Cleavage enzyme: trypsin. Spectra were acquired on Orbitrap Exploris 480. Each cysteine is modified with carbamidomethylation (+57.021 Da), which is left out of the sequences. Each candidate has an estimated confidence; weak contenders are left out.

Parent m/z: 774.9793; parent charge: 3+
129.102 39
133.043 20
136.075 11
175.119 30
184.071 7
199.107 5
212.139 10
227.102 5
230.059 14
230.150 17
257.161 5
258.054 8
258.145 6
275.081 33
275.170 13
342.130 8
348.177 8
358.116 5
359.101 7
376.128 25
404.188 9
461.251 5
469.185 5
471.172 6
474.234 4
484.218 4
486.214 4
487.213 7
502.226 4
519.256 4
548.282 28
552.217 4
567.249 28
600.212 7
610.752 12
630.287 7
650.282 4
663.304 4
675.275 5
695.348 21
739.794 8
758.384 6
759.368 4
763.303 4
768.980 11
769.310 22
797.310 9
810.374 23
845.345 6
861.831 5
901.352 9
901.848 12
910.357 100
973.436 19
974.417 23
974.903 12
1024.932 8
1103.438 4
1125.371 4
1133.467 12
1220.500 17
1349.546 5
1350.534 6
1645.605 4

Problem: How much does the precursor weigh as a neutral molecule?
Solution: Result 2321.916 Da; calc: (m/z − 1.00728) × 3.

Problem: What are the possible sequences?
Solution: CNTKPEDEESCYDKYNDR - 0.99

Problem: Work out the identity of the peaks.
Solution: 910.357 (y14(2+)); 275.081 (b2); 175.119 (y1); 567.249 (y4); 376.128 (b3); 810.374 (y6); 769.310 (precursor-NH3(3+)); 695.348 (y5); 133.043 (a1); 973.436 (y7); 230.150 (int(TK)); 1220.500 (y9); 901.848 (y14-NH3(2+)); 610.752 (y9(2+)); 1133.467 (y8); 768.980 (precursor-H2O(3+)); 136.075 (imm Y); 212.139 (int(TK-H2O)); 797.310 (y12(2+)); 404.188 (y3); 901.352 (y14-H2O(2+)); 739.794 (y11(2+)); 1024.932 (y16(2+)); 342.130 (int(PED)); 348.177 (y5(2+)); 258.054 (b2-NH3); 600.212 (int(PEDEE)); 359.101 (b3-NH3); 471.172 (int(PEDE)); 845.345 (b7); 861.831 (y13(2+)); 227.102 (int(PE)); 358.116 (b3-H2O); 199.107 (int(PE-CO)); 675.275 (y10(2+)); 1349.546 (y10); 1103.438 (b9); 486.214 (b4-H2O); 552.217 (b9(2+))

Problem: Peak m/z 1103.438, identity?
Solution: What appears at m/z 1103.438 is b9, namely the first 9 residues (CNTKPEDEE), charge 1+.

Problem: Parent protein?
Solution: Fibronectin (fn1b, A0A8C4NUH6), residues 84 to 101.

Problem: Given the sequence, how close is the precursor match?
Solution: m/z calculated: 774.9794. Resulting error: -0.2 ppm.

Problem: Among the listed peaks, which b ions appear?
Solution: b2, b3, b7 and b9.